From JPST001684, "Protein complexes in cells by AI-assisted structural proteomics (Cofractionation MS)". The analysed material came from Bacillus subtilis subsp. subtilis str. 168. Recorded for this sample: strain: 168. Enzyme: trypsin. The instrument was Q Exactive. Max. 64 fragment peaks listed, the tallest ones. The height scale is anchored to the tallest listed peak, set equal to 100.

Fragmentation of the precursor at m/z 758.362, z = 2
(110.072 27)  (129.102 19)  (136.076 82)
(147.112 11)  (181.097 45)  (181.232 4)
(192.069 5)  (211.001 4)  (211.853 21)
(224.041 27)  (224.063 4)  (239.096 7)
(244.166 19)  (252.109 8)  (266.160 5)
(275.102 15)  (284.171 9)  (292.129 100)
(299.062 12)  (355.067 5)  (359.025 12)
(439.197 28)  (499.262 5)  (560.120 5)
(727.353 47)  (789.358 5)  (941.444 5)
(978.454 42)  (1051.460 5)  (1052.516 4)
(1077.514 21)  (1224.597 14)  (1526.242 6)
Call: YQFVGGHPMAGSHK 99%
PTMs: none
Molecular formula: C68H98N20O18S
Calculated mass: 1514.7089 Da
Matched intensity: 69%
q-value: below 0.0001
From protein: Prephenate dehydrogenase (tyrA, P20692)
Protein positions: 118-131
Protein's organism: Bacillus subtilis
Precursor neutral mass: 1514.709 Da
Annotated peaks:
  110.07 imm(H)
  129.10 y(1)-H2O
  136.08 imm(Y)
  147.11 y(1)
  252.11 internal-GGH
  266.16 y(2)-H2O
  275.10 b(2)-NH3
  284.17 y(2)
  292.13 b(2)
  439.20 b(3)
  499.26 y(5)
  727.35 y(7)
  978.45 y(10)
  1077.51 y(11)
  1224.60 y(12)